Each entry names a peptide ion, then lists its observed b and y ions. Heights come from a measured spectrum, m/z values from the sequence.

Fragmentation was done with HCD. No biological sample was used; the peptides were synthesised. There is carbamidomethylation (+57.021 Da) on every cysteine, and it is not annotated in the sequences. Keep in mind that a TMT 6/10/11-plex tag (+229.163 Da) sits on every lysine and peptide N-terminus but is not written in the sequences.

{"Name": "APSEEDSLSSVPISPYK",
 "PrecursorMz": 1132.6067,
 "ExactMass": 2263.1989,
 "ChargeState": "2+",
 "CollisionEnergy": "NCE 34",
 "mz_array": [301.207, 376.276, 398.260, 485.292, 539.339, 614.335, 636.392, 723.424, 743.377, 836.508, 858.404, 933.561, 945.436, 982.507, 1032.629, 1058.520, 1119.661, 1145.552, 1206.693, 1232.584, 1319.777, 1331.653, 1406.809, 1428.706, 1521.836, 1541.790, 1628.822],
 "intensity_array": [43, 24, 2, 3, 2, 9, 60, 45, 6, 3, 27, 100, 9, 2, 6, 9, 5, 8, 9, 16, 2, 24, 7, 2, 1, 6, 2],
 "ion": ["b1", "y1", "b2", "b3", "y2", "b4", "y3", "y4", "b5", "y5", "b6", "y6", "b7", "y16++", "y7", "b8", "y8", "b9", "y9", "b10", "y10", "b11", "y11", "b12", "y12", "b13", "b14"]}

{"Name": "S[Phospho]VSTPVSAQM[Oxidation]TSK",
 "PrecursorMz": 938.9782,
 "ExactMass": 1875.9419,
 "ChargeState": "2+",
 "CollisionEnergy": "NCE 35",
 "mz_array": [376.276, 397.169, 463.308, 496.237, 564.355, 583.269, 597.323, 684.317, 711.391, 839.449, 880.438, 910.487, 997.519, 1038.507, 1193.640, 1294.687, 1381.719, 1480.788],
 "intensity_array": [86, 83, 100, 12, 61, 6, 10, 6, 14, 11, 17, 9, 25, 3, 36, 4, 8, 4],
 "ion": ["y1", "b1", "y2", "b2", "y3", "b3", "y9++", "b4", "y4", "y5", "b6", "y6", "y7", "b8", "y9", "y10", "y11", "y12"]}

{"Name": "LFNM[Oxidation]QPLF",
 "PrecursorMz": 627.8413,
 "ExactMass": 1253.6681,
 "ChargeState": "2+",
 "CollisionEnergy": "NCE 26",
 "mz_array": [166.086, 279.170, 343.254, 376.223, 490.323, 604.366, 751.401, 879.460, 1089.596],
 "intensity_array": [3, 5, 3, 33, 3, 13, 16, 100, 3],
 "ion": ["y1", "y2", "b1", "y3", "b2", "b3", "b4", "b5", "b7"]}

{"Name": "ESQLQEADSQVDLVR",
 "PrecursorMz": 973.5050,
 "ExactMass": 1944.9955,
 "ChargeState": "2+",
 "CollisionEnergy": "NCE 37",
 "mz_array": [175.119, 274.187, 359.213, 387.271, 446.245, 502.298, 574.303, 601.367, 687.387, 729.425, 815.446, 816.457, 931.484, 944.489, 1002.521, 1015.526, 1130.553, 1131.564, 1217.585, 1259.623, 1345.643, 1372.707, 1444.712, 1500.765, 1559.739, 1587.797, 1771.891],
 "intensity_array": [59, 10, 48, 100, 29, 11, 62, 6, 37, 4, 30, 81, 7, 22, 16, 10, 22, 17, 5, 8, 4, 9, 2, 3, 7, 10, 3],
 "ion": ["y1", "y2", "b1", "y3", "b2", "y4", "b3", "y5", "b4", "y6", "b5", "y7", "y8", "b6", "y9", "b7", "b8", "y10", "b9", "y11", "b10", "y12", "b11", "y13", "b12", "y14", "b14"]}